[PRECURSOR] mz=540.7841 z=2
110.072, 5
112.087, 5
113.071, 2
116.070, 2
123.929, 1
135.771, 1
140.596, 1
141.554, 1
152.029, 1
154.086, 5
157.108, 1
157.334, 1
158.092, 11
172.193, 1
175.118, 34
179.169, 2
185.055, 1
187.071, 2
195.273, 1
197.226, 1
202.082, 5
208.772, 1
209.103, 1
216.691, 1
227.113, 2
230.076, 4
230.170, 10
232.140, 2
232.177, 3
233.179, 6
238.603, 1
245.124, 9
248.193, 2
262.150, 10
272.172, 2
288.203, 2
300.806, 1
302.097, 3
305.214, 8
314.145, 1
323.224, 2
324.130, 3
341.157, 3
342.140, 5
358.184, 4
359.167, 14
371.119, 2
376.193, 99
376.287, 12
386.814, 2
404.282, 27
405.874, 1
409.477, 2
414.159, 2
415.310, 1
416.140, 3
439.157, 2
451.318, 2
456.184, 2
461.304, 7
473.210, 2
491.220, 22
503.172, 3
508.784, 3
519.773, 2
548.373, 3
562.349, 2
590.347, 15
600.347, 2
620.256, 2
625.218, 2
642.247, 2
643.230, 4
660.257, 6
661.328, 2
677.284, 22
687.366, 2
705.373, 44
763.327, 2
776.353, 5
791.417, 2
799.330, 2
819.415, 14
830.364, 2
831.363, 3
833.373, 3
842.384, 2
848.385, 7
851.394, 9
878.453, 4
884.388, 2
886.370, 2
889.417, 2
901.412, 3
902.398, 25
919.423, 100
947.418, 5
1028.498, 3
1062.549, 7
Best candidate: [TMTpro]-VGEDNSR (confidence 99%)
Modified residues: a TMTpro tag on the N-terminus; Elemental formula: C37[13C]7H74N12[15N]2O17; Calculated monoisotopic mass: 1079.5532 Da; Mass error: +0.4 ppm; Matched intensity: 56%; Bonds covered: 6 of 6; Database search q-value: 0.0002; Protein: Multimerin-1 (Mmrn1, B2RPV6); Neutral mass: 1079.554 Da; Order taken from the database: none
Ion assignments: {"imm. R-NH3": 112.087, "y1-H2O+": 157.108, "y1-NH3+": 158.092, "y1+": 175.118, "int GE": 187.071, "int NS": 202.082, "int DN": 230.076, "y2-NH3+": 245.124, "y2+": 262.150, "int GED": 302.097, "tag ion": 305.214, "y3-H2O+": 358.184, "y3-NH3+": 359.167, "y3+": 376.193, "a1+": 376.287, "b1+": 404.282, "int GEDN": 416.140, "b2+": 461.304, "y4-H2O+": 473.210, "y4+": 491.220, "a3+": 562.349, "b3+": 590.347, "y6-NH3+": 660.257, "y6+": 677.284, "b4-H2O+": 687.366, "b4+": 705.373, "a5+": 791.417, "b5+": 819.415, "b6-NH3+": 889.417}

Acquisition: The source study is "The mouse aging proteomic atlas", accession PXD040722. Sample organism: Mus musculus. Experimental condition: strain: C57BL/6J; genotype: wild type; mixed in run: ages 6, 15, 24 and 30 months. The protein sample was treated with trypsin for digestion. The instrument used was Orbitrap Fusion Lumos.